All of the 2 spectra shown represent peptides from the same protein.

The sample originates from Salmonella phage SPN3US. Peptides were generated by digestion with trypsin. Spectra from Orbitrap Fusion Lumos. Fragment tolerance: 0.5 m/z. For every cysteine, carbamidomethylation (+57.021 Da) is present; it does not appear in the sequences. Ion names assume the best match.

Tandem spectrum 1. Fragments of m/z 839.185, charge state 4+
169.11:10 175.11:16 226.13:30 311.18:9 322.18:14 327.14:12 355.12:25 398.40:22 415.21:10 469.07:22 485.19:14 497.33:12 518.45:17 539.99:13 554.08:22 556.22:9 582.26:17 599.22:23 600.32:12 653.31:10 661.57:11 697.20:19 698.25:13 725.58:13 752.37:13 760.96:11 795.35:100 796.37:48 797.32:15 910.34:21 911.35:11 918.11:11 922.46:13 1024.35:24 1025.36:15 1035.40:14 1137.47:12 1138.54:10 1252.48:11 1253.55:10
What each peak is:
y1 +R: 175.11
y2 +F: 322.18
y3 +Y: 485.19
y4 +N: 599.22
y5 +V: 698.25
y6 +P: 795.35
y6++: 398.40
y7 +D: 910.34
y8 +N: 1024.35
y9 +L: 1137.47
y10 +D: 1252.48
b4: 327.14
b6 +TK: 556.22
b7 +P: 653.31
b8 +V: 752.37
b10 +VA: 922.46
b11++ +L: 518.45
b12++ +A: 554.08
b14++ +SQ: 661.57
b15++ +Q: 725.58
b16++ +A: 760.96
y4-NH3: 582.26
y4 isotope: 600.32
y6 isotope: 796.37
y7 isotope: 911.35
y8 isotope: 1025.36
y9 isotope: 1138.54
y10 isotope: 1253.55
Top hit: TPAGTKPVVALASQQAPQENLDLNDPVNYFR (prob. 0.99)

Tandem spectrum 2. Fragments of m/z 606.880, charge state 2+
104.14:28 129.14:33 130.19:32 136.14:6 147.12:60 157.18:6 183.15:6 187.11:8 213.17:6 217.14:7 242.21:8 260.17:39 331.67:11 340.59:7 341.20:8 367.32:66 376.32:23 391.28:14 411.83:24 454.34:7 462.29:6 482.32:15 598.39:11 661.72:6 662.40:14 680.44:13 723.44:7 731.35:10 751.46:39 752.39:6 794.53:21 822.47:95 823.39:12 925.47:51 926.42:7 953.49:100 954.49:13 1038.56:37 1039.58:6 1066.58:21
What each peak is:
y1 +K: 147.12
y2 +I: 260.17
y3 +M: 391.28
y4 +A: 462.29
y7 +PTA: 731.35
b4: 482.32
b6 +PT: 680.44
b7 +A: 751.46
b7++: 376.32
b8 +A: 822.47
b8++: 411.83
b9 +M: 953.49
b10 +I: 1066.58
b6-H2O: 662.40
a1: 129.14
a3: 341.20
a4: 454.34
a7: 723.44
a8: 794.53
a2 or y2-H2O: 242.21
immonium M: 104.14
b7 isotope: 752.39
b8 isotope: 823.39
b9 isotope: 954.49
Top hit: RLVLPTAAMIK (prob. 0.99)

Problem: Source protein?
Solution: Uncharacterized protein (SPN3US_0032, G5DEC5).

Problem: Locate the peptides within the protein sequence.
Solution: RLVLPTAAMIK (41-51), TPAGTKPVVALASQQAPQENLDLNDPVNYFR (311-341).

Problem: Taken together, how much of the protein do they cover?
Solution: The peptides include 42 of the 455 residues of the protein (9%).